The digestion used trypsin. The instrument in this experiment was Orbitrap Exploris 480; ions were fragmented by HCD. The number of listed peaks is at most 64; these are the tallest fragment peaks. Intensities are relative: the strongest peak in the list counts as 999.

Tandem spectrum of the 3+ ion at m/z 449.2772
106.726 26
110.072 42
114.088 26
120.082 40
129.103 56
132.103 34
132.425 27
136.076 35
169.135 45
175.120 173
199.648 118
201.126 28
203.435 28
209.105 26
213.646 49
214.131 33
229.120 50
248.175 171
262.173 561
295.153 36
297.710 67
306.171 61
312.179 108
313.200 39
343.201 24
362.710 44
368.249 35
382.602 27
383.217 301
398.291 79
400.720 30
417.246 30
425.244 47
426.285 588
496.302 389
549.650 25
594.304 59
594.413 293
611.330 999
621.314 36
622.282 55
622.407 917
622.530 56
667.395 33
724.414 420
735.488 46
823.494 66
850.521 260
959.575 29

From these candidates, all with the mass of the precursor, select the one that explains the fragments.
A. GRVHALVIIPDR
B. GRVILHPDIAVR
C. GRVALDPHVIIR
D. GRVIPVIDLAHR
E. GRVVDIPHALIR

D
Matched b and y ion counts: 3 for A, 5 for B, 4 for C, 17 for D and 3 for E.

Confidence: confident
Annotated peaks: 175.120: y_1+; 312.179: y_2+; 383.217: y_3+; 496.302: y_4+; 611.330: y_5+; 306.171: y_5++; 724.414: y_6+; 362.710: y_6++; 214.131: b_2+; 313.200: b_3+; 426.285: b_4+; 213.646: b_4++; 262.173: b_5++; 622.407: b_6+; 735.488: b_7+; 368.249: b_7++; 850.521: b_8+; 295.153: y_2-NH3+; 594.304: y_5-NH3+; 417.246: b_8-NH3++; 398.291: a_4+; 594.413: a_6+; 201.126: ID-CO internal; 209.105: AH internal; 229.120: ID internal; 425.244: PVID internal; 110.072: immonium H